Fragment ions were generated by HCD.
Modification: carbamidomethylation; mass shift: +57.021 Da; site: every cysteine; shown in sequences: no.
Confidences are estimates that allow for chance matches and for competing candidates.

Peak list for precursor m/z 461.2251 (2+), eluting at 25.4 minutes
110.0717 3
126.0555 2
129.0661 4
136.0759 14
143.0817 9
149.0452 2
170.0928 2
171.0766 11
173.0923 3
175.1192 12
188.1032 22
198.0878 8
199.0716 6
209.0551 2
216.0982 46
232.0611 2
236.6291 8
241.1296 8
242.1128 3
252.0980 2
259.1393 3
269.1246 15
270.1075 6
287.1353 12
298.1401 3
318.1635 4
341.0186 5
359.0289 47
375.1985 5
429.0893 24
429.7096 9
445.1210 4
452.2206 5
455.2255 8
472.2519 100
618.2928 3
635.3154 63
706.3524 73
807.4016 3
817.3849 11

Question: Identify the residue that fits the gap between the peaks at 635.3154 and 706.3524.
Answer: The residue matching the gap of 71.0370 is alanine (A), residue mass 71.0371.

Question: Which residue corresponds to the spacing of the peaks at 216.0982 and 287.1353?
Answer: Difference 71.0371, in line with alanine (A) (residue mass 71.0371).

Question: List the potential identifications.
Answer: NTAYPAER
Est. probability: 99%

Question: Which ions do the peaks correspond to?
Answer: 175.1192 is y1; 375.1985 is y3; 472.2519 is y4; 236.6291 is y4^2; 635.3154 is y5; 318.1635 is y5^2; 706.3524 is y6; 807.4016 is y7; 216.0982 is b2; 287.1353 is b3; 618.2928 is b6; 455.2255 is y4-NH3; 198.0878 is b2-H2O; 199.0716 is b2-NH3; 269.1246 is b3-H2O; 270.1075 is b3-NH3; 188.1032 is a2; 259.1393 is a3; 452.2206 is prec-H2O^2; 173.0923 is int TA; 298.1401 is int PAE; 136.0759 is Imm-Y